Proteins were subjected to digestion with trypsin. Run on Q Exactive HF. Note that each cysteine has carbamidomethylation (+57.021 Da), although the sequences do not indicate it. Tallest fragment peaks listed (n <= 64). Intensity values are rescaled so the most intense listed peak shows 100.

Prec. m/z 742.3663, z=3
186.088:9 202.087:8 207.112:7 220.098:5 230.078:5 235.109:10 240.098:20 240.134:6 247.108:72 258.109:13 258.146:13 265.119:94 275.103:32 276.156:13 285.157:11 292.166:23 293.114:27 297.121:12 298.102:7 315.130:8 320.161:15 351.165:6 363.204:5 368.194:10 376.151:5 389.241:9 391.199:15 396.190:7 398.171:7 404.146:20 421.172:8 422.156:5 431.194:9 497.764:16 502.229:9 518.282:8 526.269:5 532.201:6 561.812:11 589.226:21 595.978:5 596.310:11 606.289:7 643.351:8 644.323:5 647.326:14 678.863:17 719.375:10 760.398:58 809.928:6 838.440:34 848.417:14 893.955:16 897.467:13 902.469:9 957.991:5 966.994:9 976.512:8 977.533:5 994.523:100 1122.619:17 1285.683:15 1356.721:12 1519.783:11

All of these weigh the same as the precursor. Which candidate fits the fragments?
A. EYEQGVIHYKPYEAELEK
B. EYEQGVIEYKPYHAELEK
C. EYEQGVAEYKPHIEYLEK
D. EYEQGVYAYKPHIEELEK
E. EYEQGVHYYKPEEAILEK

Candidate D.

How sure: secure, 99%
Marked peaks: {"186.088": "int. QG", "207.112": "int. YA-CO", "235.109": "int. YA", "240.098": "int. EQ-H2O", "258.109": "int. EQ", "258.146": "y2-H2O", "265.119": "a2", "275.103": "b2-H2O", "276.156": "y2", "285.157": "int. QGV", "292.166": "int. YK", "293.114": "b2", "297.121": "int. EQG-H2O", "315.130": "int. EQG", "320.161": "int. GVY", "363.204": "int. AYK", "389.241": "y3", "391.199": "int. GVYA", "398.171": "int. YAY", "404.146": "b3-H2O", "421.172": "int. YEQ", "422.156": "b3", "497.764": "y8^2+", "518.282": "y4", "526.269": "int. YAYK", "532.201": "b4-H2O", "561.812": "y9^2+", "589.226": "b5-H2O", "606.289": "int. PHIEE", "647.326": "y5", "678.863": "y11^2+", "719.375": "int. PHIEEL", "809.928": "y13^2+", "838.440": "y14^2+", "893.955": "y15-NH3^2+", "897.467": "y7", "902.469": "y15^2+", "957.991": "y16-H2O^2+", "966.994": "y16^2+", "976.512": "y8-H2O", "994.523": "y8", "1122.619": "y9", "1285.683": "y10", "1356.721": "y11", "1519.783": "y12"}